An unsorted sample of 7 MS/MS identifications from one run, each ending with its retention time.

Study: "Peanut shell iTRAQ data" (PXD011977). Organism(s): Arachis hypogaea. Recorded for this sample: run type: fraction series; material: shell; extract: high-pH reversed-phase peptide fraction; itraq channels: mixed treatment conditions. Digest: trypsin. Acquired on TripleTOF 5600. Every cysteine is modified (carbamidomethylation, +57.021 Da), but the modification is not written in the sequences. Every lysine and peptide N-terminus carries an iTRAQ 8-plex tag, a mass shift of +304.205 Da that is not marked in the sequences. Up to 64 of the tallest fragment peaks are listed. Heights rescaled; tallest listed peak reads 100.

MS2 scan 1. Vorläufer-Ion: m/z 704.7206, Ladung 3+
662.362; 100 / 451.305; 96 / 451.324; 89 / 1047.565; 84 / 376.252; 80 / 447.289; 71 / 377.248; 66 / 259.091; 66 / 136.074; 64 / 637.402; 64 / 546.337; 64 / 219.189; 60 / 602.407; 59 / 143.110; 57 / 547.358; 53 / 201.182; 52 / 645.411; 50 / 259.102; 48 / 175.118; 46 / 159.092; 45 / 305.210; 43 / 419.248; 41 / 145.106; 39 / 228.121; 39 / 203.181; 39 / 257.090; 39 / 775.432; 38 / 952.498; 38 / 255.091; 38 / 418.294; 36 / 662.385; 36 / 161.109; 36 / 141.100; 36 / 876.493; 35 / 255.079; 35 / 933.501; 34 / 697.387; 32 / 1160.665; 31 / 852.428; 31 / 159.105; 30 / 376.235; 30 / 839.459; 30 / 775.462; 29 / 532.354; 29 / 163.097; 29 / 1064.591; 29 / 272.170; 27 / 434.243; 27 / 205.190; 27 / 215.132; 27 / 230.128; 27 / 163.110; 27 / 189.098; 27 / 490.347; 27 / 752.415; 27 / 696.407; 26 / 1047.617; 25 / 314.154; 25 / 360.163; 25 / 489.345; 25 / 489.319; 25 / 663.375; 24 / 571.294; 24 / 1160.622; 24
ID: ELDLTGNLLSDWK, 99%
Marked peaks:
662.362; 100 <b3> / 451.305; 96 <n/a> / 451.324; 89 <y1> / 1047.565; 84 <b7> / 376.252; 80 <n/a> / 447.289; 71 <n/a> / 377.248; 66 <n/a> / 259.091; 66 <n/a> / 136.074; 64 <n/a> / 637.402; 64 <y2> / 546.337; 64 <n/a> / 219.189; 60 <n/a> / 602.407; 59 <n/a> / 143.110; 57 <n/a> / 547.358; 53 <n/a> / 201.182; 52 <n/a> / 645.411; 50 <n/a> / 259.102; 48 <n/a> / 175.118; 46 <n/a> / 159.092; 45 <imm(W)> / 305.210; 43 <n/a> / 419.248; 41 <n/a> / 145.106; 39 <n/a> / 228.121; 39 <n/a> / 203.181; 39 <n/a> / 257.090; 39 <n/a> / 775.432; 38 <n/a> / 952.498; 38 <n/a> / 255.091; 38 <n/a> / 418.294; 36 <n/a> / 662.385; 36 <n/a> / 161.109; 36 <n/a> / 141.100; 36 <n/a> / 876.493; 35 <b5> / 255.079; 35 <n/a> / 933.501; 34 <n/a> / 697.387; 32 <n/a> / 1160.665; 31 <b8> / 852.428; 31 <n/a> / 159.105; 30 <n/a> / 376.235; 30 <n/a> / 839.459; 30 <y4> / 775.462; 29 <b4> / 532.354; 29 <n/a> / 163.097; 29 <n/a> / 1064.591; 29 <n/a> / 272.170; 27 <n/a> / 434.243; 27 <n/a> / 205.190; 27 <n/a> / 215.132; 27 <n/a> / 230.128; 27 <n/a> / 163.110; 27 <n/a> / 189.098; 27 <n/a> / 490.347; 27 <n/a> / 752.415; 27 <y3> / 696.407; 26 <n/a> / 1047.617; 25 <y6-H2O> / 314.154; 25 <n/a> / 360.163; 25 <n/a> / 489.345; 25 <n/a> / 489.319; 25 <n/a> / 663.375; 24 <n/a> / 571.294; 24 <n/a> / 1160.622; 24 <n/a>
Elution time: 47.1 minutes

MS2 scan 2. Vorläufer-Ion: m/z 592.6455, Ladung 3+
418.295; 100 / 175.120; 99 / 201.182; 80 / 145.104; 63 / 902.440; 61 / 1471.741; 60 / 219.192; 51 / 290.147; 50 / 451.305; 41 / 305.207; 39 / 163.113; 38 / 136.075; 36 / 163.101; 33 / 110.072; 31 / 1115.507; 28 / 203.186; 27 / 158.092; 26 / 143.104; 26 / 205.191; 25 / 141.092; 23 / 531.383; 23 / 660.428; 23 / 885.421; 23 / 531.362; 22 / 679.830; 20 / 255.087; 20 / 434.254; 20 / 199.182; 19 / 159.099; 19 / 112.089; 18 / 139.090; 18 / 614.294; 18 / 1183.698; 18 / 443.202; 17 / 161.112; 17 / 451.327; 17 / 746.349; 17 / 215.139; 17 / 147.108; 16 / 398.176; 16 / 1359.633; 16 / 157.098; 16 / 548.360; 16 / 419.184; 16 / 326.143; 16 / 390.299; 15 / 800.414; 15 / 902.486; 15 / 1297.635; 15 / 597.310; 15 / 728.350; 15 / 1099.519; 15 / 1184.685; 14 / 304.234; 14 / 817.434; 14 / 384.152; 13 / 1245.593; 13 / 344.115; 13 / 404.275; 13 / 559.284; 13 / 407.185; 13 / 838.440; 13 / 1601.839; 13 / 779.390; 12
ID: IIEVDNNVREDR, 99%
Marked peaks:
418.295; 100 <b1> / 175.120; 99 <y1> / 201.182; 80 <n/a> / 145.104; 63 <n/a> / 902.440; 61 <y7> / 1471.741; 60 <n/a> / 219.192; 51 <n/a> / 290.147; 50 <y2> / 451.305; 41 <n/a> / 305.207; 39 <n/a> / 163.113; 38 <n/a> / 136.075; 36 <n/a> / 163.101; 33 <n/a> / 110.072; 31 <n/a> / 1115.507; 28 <n/a> / 203.186; 27 <n/a> / 158.092; 26 <y1-NH3> / 143.104; 26 <n/a> / 205.191; 25 <n/a> / 141.092; 23 <n/a> / 531.383; 23 <b2> / 660.428; 23 <b3> / 885.421; 23 <y7-NH3> / 531.362; 22 <n/a> / 679.830; 20 <y11++> / 255.087; 20 <n/a> / 434.254; 20 <n/a> / 199.182; 19 <n/a> / 159.099; 19 <n/a> / 112.089; 18 <imm(R-NH3)> / 139.090; 18 <n/a> / 614.294; 18 <y10-H2O++> / 1183.698; 18 <n/a> / 443.202; 17 <n/a> / 161.112; 17 <n/a> / 451.327; 17 <n/a> / 746.349; 17 <n/a> / 215.139; 17 <n/a> / 147.108; 16 <n/a> / 398.176; 16 <n/a> / 1359.633; 16 <n/a> / 157.098; 16 <n/a> / 548.360; 16 <n/a> / 419.184; 16 <y3> / 326.143; 16 <n/a> / 390.299; 15 <a1> / 800.414; 15 <n/a> / 902.486; 15 <n/a> / 1297.635; 15 <n/a> / 597.310; 15 <n/a> / 728.350; 15 <n/a> / 1099.519; 15 <y9-NH3> / 1184.685; 14 <n/a> / 304.234; 14 <n/a> / 817.434; 14 <n/a> / 384.152; 13 <n/a> / 1245.593; 13 <y10> / 344.115; 13 <n/a> / 404.275; 13 <n/a> / 559.284; 13 <n/a> / 407.185; 13 <n/a> / 838.440; 13 <n/a> / 1601.839; 13 <b11> / 779.390; 12 <n/a>
Elution time: 13.6 minutes

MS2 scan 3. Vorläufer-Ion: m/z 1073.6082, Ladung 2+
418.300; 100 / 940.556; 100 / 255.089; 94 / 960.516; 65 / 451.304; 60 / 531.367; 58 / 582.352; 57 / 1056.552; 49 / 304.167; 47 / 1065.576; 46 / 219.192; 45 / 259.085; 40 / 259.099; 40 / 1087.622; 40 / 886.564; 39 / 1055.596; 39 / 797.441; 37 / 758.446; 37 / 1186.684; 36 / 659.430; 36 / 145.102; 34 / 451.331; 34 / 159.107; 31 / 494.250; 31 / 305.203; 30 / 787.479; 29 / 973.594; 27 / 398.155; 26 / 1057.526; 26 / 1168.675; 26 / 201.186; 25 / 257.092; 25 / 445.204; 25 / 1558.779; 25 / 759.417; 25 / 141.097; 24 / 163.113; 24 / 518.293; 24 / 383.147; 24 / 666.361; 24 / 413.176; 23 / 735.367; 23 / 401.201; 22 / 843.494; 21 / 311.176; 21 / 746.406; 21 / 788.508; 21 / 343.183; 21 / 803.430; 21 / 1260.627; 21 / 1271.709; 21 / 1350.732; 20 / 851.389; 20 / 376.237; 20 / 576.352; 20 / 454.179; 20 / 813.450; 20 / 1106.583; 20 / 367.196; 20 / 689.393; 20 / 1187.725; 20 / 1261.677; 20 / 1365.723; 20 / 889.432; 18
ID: LLQQVSNVYQSMK, 99%
Marked peaks:
418.300; 100 <b1> / 940.556; 100 <n/a> / 255.089; 94 <n/a> / 960.516; 65 <y5> / 451.304; 60 <n/a> / 531.367; 58 <b2> / 582.352; 57 <y2> / 1056.552; 49 <n/a> / 304.167; 47 <n/a> / 1065.576; 46 <n/a> / 219.192; 45 <n/a> / 259.085; 40 <n/a> / 259.099; 40 <n/a> / 1087.622; 40 <b7> / 886.564; 39 <b5> / 1055.596; 39 <n/a> / 797.441; 37 <y4> / 758.446; 37 <n/a> / 1186.684; 36 <b8> / 659.430; 36 <b3> / 145.102; 34 <n/a> / 451.331; 34 <n/a> / 159.107; 31 <n/a> / 494.250; 31 <n/a> / 305.203; 30 <n/a> / 787.479; 29 <b4> / 973.594; 27 <b6> / 398.155; 26 <n/a> / 1057.526; 26 <n/a> / 1168.675; 26 <b8-H2O> / 201.186; 25 <n/a> / 257.092; 25 <n/a> / 445.204; 25 <n/a> / 1558.779; 25 <n/a> / 759.417; 25 <n/a> / 141.097; 24 <n/a> / 163.113; 24 <n/a> / 518.293; 24 <n/a> / 383.147; 24 <n/a> / 666.361; 24 <n/a> / 413.176; 23 <n/a> / 735.367; 23 <n/a> / 401.201; 22 <n/a> / 843.494; 21 <n/a> / 311.176; 21 <n/a> / 746.406; 21 <n/a> / 788.508; 21 <n/a> / 343.183; 21 <n/a> / 803.430; 21 <n/a> / 1260.627; 21 <y8> / 1271.709; 21 <n/a> / 1350.732; 20 <n/a> / 851.389; 20 <n/a> / 376.237; 20 <n/a> / 576.352; 20 <n/a> / 454.179; 20 <n/a> / 813.450; 20 <n/a> / 1106.583; 20 <n/a> / 367.196; 20 <n/a> / 689.393; 20 <n/a> / 1187.725; 20 <n/a> / 1261.677; 20 <n/a> / 1365.723; 20 <n/a> / 889.432; 18 <n/a>
Elution time: 49.5 minutes

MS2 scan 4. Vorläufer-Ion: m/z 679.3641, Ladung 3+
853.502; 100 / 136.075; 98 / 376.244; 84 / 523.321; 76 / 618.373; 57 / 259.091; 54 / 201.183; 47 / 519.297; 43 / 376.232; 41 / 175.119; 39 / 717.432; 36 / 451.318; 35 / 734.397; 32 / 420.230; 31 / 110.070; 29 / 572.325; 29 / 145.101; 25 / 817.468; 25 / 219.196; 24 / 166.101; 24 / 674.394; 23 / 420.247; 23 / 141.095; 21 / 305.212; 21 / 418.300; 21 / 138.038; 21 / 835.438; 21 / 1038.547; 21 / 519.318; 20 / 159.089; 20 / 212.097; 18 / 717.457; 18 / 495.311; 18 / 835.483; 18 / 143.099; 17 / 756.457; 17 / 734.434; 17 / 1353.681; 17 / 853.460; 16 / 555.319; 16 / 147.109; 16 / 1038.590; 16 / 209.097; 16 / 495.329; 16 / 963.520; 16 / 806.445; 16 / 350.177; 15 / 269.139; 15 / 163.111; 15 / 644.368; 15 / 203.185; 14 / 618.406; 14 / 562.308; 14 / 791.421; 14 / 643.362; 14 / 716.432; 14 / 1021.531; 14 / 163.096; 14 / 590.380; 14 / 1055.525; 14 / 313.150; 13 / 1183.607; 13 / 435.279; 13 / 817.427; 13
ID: AFPNTYGQPLAHFLR, 99%
Marked peaks:
853.502; 100 <y7> / 136.075; 98 <imm(Y)> / 376.244; 84 <b1> / 523.321; 76 <b2> / 618.373; 57 <n/a> / 259.091; 54 <n/a> / 201.183; 47 <n/a> / 519.297; 43 <n/a> / 376.232; 41 <n/a> / 175.119; 39 <y1> / 717.432; 36 <n/a> / 451.318; 35 <n/a> / 734.397; 32 <n/a> / 420.230; 31 <n/a> / 110.070; 29 <imm(H)> / 572.325; 29 <y4> / 145.101; 25 <n/a> / 817.468; 25 <n/a> / 219.196; 24 <n/a> / 166.101; 24 <n/a> / 674.394; 23 <n/a> / 420.247; 23 <n/a> / 141.095; 21 <n/a> / 305.212; 21 <whole tag> / 418.300; 21 <n/a> / 138.038; 21 <n/a> / 835.438; 21 <n/a> / 1038.547; 21 <n/a> / 519.318; 20 <n/a> / 159.089; 20 <n/a> / 212.097; 18 <n/a> / 717.457; 18 <n/a> / 495.311; 18 <n/a> / 835.483; 18 <n/a> / 143.099; 17 <n/a> / 756.457; 17 <y6> / 734.434; 17 <n/a> / 1353.681; 17 <n/a> / 853.460; 16 <n/a> / 555.319; 16 <n/a> / 147.109; 16 <n/a> / 1038.590; 16 <y9> / 209.097; 16 <n/a> / 495.329; 16 <a2> / 963.520; 16 <n/a> / 806.445; 16 <n/a> / 350.177; 15 <n/a> / 269.139; 15 <n/a> / 163.111; 15 <n/a> / 644.368; 15 <n/a> / 203.185; 14 <n/a> / 618.406; 14 <n/a> / 562.308; 14 <n/a> / 791.421; 14 <n/a> / 643.362; 14 <y5> / 716.432; 14 <n/a> / 1021.531; 14 <n/a> / 163.096; 14 <n/a> / 590.380; 14 <n/a> / 1055.525; 14 <b7> / 313.150; 13 <internal PNT> / 1183.607; 13 <b8> / 435.279; 13 <y3> / 817.427; 13 <n/a>
Elution time: 33.2 minutes

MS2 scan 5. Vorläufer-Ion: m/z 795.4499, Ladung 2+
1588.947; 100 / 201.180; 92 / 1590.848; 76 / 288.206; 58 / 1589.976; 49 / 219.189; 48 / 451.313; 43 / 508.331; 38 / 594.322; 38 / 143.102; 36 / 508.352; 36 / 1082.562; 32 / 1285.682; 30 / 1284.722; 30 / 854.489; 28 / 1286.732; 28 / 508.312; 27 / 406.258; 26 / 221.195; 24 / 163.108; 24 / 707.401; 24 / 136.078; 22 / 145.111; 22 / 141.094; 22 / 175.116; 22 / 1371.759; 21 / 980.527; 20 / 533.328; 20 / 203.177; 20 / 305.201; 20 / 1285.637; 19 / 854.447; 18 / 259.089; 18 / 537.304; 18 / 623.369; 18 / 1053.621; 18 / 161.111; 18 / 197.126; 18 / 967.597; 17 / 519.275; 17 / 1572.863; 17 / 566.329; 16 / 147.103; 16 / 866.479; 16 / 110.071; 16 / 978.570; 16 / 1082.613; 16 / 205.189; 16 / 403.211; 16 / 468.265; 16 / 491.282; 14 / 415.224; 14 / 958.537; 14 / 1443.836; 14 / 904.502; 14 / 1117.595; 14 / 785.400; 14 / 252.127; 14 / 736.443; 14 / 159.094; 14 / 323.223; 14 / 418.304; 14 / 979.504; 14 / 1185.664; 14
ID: TMGLFIDGK, 99%
Marked peaks:
1588.947; 100 <n/a> / 201.180; 92 <n/a> / 1590.848; 76 <n/a> / 288.206; 58 <n/a> / 1589.976; 49 <n/a> / 219.189; 48 <n/a> / 451.313; 43 <y1> / 508.331; 38 <y2> / 594.322; 38 <b3> / 143.102; 36 <n/a> / 508.352; 36 <n/a> / 1082.562; 32 <n/a> / 1285.682; 30 <n/a> / 1284.722; 30 <n/a> / 854.489; 28 <b5> / 1286.732; 28 <n/a> / 508.312; 27 <n/a> / 406.258; 26 <b1> / 221.195; 24 <n/a> / 163.108; 24 <n/a> / 707.401; 24 <b4> / 136.078; 22 <n/a> / 145.111; 22 <n/a> / 141.094; 22 <n/a> / 175.116; 22 <n/a> / 1371.759; 21 <n/a> / 980.527; 20 <n/a> / 533.328; 20 <n/a> / 203.177; 20 <n/a> / 305.201; 20 <n/a> / 1285.637; 19 <n/a> / 854.447; 18 <n/a> / 259.089; 18 <n/a> / 537.304; 18 <b2> / 623.369; 18 <y3> / 1053.621; 18 <y7> / 161.111; 18 <n/a> / 197.126; 18 <n/a> / 967.597; 17 <n/a> / 519.275; 17 <n/a> / 1572.863; 17 <n/a> / 566.329; 16 <a3> / 147.103; 16 <n/a> / 866.479; 16 <y5-NH3> / 110.071; 16 <n/a> / 978.570; 16 <n/a> / 1082.613; 16 <n/a> / 205.189; 16 <n/a> / 403.211; 16 <n/a> / 468.265; 16 <n/a> / 491.282; 14 <n/a> / 415.224; 14 <n/a> / 958.537; 14 <n/a> / 1443.836; 14 <n/a> / 904.502; 14 <n/a> / 1117.595; 14 <n/a> / 785.400; 14 <n/a> / 252.127; 14 <n/a> / 736.443; 14 <y4> / 159.094; 14 <n/a> / 323.223; 14 <n/a> / 418.304; 14 <n/a> / 979.504; 14 <n/a> / 1185.664; 14 <n/a>
Elution time: 25.5 minutes

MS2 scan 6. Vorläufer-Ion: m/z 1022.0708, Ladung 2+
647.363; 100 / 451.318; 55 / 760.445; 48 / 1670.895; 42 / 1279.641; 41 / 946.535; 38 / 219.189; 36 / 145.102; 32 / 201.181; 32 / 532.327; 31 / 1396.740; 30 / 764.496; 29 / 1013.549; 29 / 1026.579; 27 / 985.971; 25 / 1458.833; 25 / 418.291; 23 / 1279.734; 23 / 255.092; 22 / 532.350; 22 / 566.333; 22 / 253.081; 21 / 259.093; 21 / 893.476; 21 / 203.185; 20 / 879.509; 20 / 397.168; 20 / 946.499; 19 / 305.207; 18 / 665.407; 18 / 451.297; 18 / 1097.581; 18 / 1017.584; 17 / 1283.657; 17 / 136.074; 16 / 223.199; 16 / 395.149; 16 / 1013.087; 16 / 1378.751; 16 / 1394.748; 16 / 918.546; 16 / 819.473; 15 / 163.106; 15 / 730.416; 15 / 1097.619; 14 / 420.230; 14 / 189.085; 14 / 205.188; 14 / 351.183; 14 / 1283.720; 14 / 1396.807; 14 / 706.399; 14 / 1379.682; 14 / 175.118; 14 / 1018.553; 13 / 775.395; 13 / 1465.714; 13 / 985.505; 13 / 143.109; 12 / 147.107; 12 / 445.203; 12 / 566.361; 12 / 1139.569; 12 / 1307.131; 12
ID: LNDLWAFDVVDK, 99%
Marked peaks:
647.363; 100 <b3> / 451.318; 55 <y1> / 760.445; 48 <b4> / 1670.895; 42 <n/a> / 1279.641; 41 <b8> / 946.535; 38 <b5> / 219.189; 36 <n/a> / 145.102; 32 <n/a> / 201.181; 32 <n/a> / 532.327; 31 <n/a> / 1396.740; 30 <n/a> / 764.496; 29 <y4> / 1013.549; 29 <p-NH3++> / 1026.579; 27 <y6> / 985.971; 25 <n/a> / 1458.833; 25 <n/a> / 418.291; 23 <b1> / 1279.734; 23 <n/a> / 255.092; 22 <n/a> / 532.350; 22 <b2> / 566.333; 22 <n/a> / 253.081; 21 <n/a> / 259.093; 21 <n/a> / 893.476; 21 <n/a> / 203.185; 20 <n/a> / 879.509; 20 <y5> / 397.168; 20 <n/a> / 946.499; 19 <n/a> / 305.207; 18 <n/a> / 665.407; 18 <y3> / 451.297; 18 <n/a> / 1097.581; 18 <n/a> / 1017.584; 17 <b6> / 1283.657; 17 <n/a> / 136.074; 16 <n/a> / 223.199; 16 <n/a> / 395.149; 16 <n/a> / 1013.087; 16 <p-H2O++> / 1378.751; 16 <b9> / 1394.748; 16 <n/a> / 918.546; 16 <n/a> / 819.473; 15 <n/a> / 163.106; 15 <n/a> / 730.416; 15 <n/a> / 1097.619; 14 <y7> / 420.230; 14 <n/a> / 189.085; 14 <n/a> / 205.188; 14 <n/a> / 351.183; 14 <n/a> / 1283.720; 14 <n/a> / 1396.807; 14 <n/a> / 706.399; 14 <n/a> / 1379.682; 14 <n/a> / 175.118; 14 <n/a> / 1018.553; 13 <n/a> / 775.395; 13 <n/a> / 1465.714; 13 <n/a> / 985.505; 13 <n/a> / 143.109; 12 <n/a> / 147.107; 12 <n/a> / 445.203; 12 <n/a> / 566.361; 12 <n/a> / 1139.569; 12 <n/a> / 1307.131; 12 <n/a>
Elution time: 51.9 minutes

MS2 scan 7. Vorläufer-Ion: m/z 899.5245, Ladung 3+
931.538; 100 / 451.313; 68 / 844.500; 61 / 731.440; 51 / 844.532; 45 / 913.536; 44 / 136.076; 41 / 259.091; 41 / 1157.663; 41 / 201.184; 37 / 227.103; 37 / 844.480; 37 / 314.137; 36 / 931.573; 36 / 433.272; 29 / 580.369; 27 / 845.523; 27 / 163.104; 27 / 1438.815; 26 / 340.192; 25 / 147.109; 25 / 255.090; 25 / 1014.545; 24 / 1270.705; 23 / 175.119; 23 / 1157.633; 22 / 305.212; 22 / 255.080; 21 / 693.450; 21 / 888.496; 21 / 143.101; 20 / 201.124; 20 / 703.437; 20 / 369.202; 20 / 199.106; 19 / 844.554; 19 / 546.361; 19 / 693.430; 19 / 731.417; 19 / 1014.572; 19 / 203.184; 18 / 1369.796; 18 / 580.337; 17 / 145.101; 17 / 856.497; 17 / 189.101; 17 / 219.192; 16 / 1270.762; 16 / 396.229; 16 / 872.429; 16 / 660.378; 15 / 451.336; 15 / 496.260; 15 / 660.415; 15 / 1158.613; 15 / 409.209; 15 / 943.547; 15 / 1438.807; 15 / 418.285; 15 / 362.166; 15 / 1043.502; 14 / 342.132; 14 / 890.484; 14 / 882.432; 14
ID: QLNAISPELVSLLASYLEK, 99%
Marked peaks:
931.538; 100 <b6> / 451.313; 68 <y1> / 844.500; 61 <n/a> / 731.440; 51 <b4> / 844.532; 45 <b5> / 913.536; 44 <b6-H2O> / 136.076; 41 <imm(Y)> / 259.091; 41 <n/a> / 1157.663; 41 <n/a> / 201.184; 37 <n/a> / 227.103; 37 <n/a> / 844.480; 37 <n/a> / 314.137; 36 <internal SPE> / 931.573; 36 <n/a> / 433.272; 29 <b1> / 580.369; 27 <y2> / 845.523; 27 <n/a> / 163.104; 27 <n/a> / 1438.815; 26 <b11-H2O> / 340.192; 25 <n/a> / 147.109; 25 <n/a> / 255.090; 25 <n/a> / 1014.545; 24 <n/a> / 1270.705; 23 <n/a> / 175.119; 23 <n/a> / 1157.633; 22 <b8> / 305.212; 22 <whole tag> / 255.080; 21 <n/a> / 693.450; 21 <y3> / 888.496; 21 <n/a> / 143.101; 20 <n/a> / 201.124; 20 <n/a> / 703.437; 20 <a4> / 369.202; 20 <n/a> / 199.106; 19 <n/a> / 844.554; 19 <n/a> / 546.361; 19 <b2> / 693.430; 19 <n/a> / 731.417; 19 <n/a> / 1014.572; 19 <y6> / 203.184; 18 <n/a> / 1369.796; 18 <b10> / 580.337; 17 <n/a> / 145.101; 17 <n/a> / 856.497; 17 <y4> / 189.101; 17 <n/a> / 219.192; 16 <n/a> / 1270.762; 16 <n/a> / 396.229; 16 <n/a> / 872.429; 16 <n/a> / 660.378; 15 <n/a> / 451.336; 15 <n/a> / 496.260; 15 <n/a> / 660.415; 15 <n/a> / 1158.613; 15 <n/a> / 409.209; 15 <n/a> / 943.547; 15 <y5> / 1438.807; 15 <n/a> / 418.285; 15 <n/a> / 362.166; 15 <n/a> / 1043.502; 14 <n/a> / 342.132; 14 <n/a> / 890.484; 14 <n/a> / 882.432; 14 <n/a>
Elution time: 60.1 minutes